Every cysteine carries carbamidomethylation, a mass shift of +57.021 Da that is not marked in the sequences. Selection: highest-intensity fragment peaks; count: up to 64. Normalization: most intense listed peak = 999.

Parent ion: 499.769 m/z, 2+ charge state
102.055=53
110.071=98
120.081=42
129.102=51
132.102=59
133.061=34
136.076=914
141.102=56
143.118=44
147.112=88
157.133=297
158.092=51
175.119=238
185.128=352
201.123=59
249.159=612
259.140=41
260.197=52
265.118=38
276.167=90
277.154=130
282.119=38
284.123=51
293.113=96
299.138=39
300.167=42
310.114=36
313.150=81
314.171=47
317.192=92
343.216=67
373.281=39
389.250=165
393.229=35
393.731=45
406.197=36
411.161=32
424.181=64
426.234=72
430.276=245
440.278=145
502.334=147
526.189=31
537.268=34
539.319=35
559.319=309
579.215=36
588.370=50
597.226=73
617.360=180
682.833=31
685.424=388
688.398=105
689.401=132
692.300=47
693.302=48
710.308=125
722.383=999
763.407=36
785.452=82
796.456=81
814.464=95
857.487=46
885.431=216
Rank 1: LYYELAAR (99%)
PTMs: none
Formula: C47H71N11O13
Theoretical neutral mass: 997.5233 Da
Intensity explained: 56%
From protein: Multifunctional 2-oxoglutarate metabolism enzyme (kgd, P9WIS5)
Protein positions: 1123-1130
Protein's organism: Mycobacterium tuberculosis
Order taken from the database: L1-Y2
Marked peaks: E immonium at 102.055, Y immonium at 136.076, internal-LA-CO at 157.133, y(1)-NH3 at 158.092, y(1) at 175.119, internal-LA at 185.128, a(2) at 249.159, b(2)-H2O at 259.140, internal-YE-CO at 265.118, b(2) at 277.154, internal-YE at 293.113, y(3)-NH3 at 300.167, internal-ELA at 314.171, y(3) at 317.192, internal-YEL at 406.197, y(4) at 430.276, y(5) at 559.319, y(6) at 722.383
Probably mixed in: LDGHTDAPADLLTR/3 at m/z 498.92, with y(2) at 276.167, y(3) at 389.250, y(4) at 502.334, y(5) at 617.360, y(6) at 688.398, b(7) at 710.308, y(7) at 785.452

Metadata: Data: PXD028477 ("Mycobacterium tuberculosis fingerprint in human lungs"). Species in the dataset: Homo sapiens and Mycobacterium tuberculosis H37Rv. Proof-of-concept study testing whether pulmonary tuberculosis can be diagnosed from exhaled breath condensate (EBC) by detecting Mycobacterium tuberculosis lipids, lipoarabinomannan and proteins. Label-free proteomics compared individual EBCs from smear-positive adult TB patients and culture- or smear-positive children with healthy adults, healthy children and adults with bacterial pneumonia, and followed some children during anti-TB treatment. Sample conditions: material: exhaled breath condensate; extract: total protein, trypsin digest. The proteins underwent trypsin digestion. Acquisition instrument: Q Exactive HF-X.